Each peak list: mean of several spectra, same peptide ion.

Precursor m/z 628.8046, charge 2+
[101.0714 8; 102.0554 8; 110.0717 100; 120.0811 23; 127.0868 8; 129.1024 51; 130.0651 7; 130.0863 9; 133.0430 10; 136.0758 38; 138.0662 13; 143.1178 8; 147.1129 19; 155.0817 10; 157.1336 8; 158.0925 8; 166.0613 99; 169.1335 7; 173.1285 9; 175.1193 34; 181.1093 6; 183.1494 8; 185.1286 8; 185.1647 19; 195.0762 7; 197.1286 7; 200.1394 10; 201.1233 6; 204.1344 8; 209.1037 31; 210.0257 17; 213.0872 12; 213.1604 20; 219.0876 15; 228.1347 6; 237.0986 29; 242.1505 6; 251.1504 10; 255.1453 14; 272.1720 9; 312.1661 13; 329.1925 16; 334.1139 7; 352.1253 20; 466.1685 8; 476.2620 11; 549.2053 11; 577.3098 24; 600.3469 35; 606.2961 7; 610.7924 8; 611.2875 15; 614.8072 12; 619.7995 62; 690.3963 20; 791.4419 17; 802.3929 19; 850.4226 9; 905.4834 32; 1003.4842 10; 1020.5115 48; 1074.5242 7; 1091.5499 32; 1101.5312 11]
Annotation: y(1) = 175.1193, y(2) = 272.1720, y(3) = 329.1925, y(4) = 476.2620, y(5) = 577.3098, y(6) = 690.3963, y(7) = 791.4419, y(8) = 905.4834, y(9) = 1020.5115, y(10) = 1091.5499, b(1) = 166.0613, b(2) = 237.0986, b(3) = 352.1253, b(4) = 466.1685, y(1)-NH3 = 158.0925, y(2)-NH3 = 255.1453, y(3)-NH3 = 312.1661, y(9)-NH3 = 1003.4842, y(10)-NH3 = 1074.5242, b(2)-H2O = 219.0876, b(3)-H2O = 334.1139, b(5)-H2O = 549.2053, a(1) = 138.0662, a(2) = 209.1037, parent-H2O(2+) = 619.7995, int. GP-CO = 127.0868, int. GP = 155.0817, H immonium = 110.0717, F immonium = 120.0811
Leading candidate: [Formyl]-HADNTLTFGPR (prob. 99%)
Modifications: formylation on the N-terminus; Calculated mass: 1255.5945 Da; Bonds covered: 10 of 10; Protein match: Large ribosomal subunit protein uL6 (rplF, P0AG55); Species: Escherichia coli; Residues the ladder does not order: none

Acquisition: Sample: Escherichia coli. Fragmentation | HCD.